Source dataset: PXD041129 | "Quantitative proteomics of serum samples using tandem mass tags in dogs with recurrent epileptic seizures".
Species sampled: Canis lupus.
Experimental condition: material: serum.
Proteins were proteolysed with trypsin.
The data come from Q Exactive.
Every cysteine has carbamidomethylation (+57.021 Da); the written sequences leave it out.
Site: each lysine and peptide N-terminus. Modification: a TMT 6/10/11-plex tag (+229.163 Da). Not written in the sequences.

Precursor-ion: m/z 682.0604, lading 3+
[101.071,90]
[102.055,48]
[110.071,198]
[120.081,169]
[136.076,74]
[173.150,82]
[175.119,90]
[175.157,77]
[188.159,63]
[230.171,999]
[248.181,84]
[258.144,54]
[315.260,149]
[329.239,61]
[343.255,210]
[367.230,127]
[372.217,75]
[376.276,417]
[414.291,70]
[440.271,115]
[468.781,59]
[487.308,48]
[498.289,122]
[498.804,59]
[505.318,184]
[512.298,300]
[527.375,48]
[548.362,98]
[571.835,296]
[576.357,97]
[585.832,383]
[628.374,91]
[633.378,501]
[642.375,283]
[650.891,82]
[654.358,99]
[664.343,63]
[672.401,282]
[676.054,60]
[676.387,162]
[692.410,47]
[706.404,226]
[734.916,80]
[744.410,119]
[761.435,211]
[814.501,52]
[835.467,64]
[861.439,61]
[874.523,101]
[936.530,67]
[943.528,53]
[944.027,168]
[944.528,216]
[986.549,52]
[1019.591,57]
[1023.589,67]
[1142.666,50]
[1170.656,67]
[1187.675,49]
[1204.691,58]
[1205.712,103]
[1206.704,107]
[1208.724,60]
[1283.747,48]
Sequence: KYEGSFLQGAEK
Est. probability: 99%
Close rivals: none in contention
Mass error: -0.8 ppm
Backbone bonds with an ion: 9 of 11
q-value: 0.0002
Measured neutral mass: 2043.159 Da
Stretches of unproven order: K1-E3
Ion assignments:
[101.071,90] immonium Q
[102.055,48] immonium E
[110.071,198] unknown
[120.081,169] immonium F
[136.076,74] immonium Y
[173.150,82] unknown
[175.119,90] unknown
[175.157,77] unknown
[188.159,63] unknown
[230.171,999] cleaved tag
[248.181,84] unknown
[258.144,54] unknown
[315.260,149] unknown
[329.239,61] unknown
[343.255,210] unknown
[367.230,127] unknown
[372.217,75] y5-H2O(2+)
[376.276,417] y1
[414.291,70] unknown
[440.271,115] b3(2+)
[468.781,59] b4(2+)
[487.308,48] y2-H2O
[498.289,122] unknown
[498.804,59] unknown
[505.318,184] y2
[512.298,300] b5(2+)
[527.375,48] unknown
[548.362,98] unknown
[571.835,296] unknown
[576.357,97] y3
[585.832,383] b6(2+)
[628.374,91] unknown
[633.378,501] y4
[642.375,283] b7(2+)
[650.891,82] unknown
[654.358,99] unknown
[664.343,63] unknown
[672.401,282] unknown
[676.054,60] precursor-H2O(3+)
[676.387,162] precursor-NH3(3+)
[692.410,47] unknown
[706.404,226] b8(2+)
[734.916,80] b9(2+)
[744.410,119] y5-NH3
[761.435,211] y5
[814.501,52] unknown
[835.467,64] unknown
[861.439,61] unknown
[874.523,101] y6
[936.530,67] unknown
[943.528,53] unknown
[944.027,168] unknown
[944.528,216] unknown
[986.549,52] unknown
[1019.591,57] unknown
[1023.589,67] b5
[1142.666,50] a6
[1170.656,67] b6
[1187.675,49] unknown
[1204.691,58] unknown
[1205.712,103] unknown
[1206.704,107] unknown
[1208.724,60] unknown
[1283.747,48] b7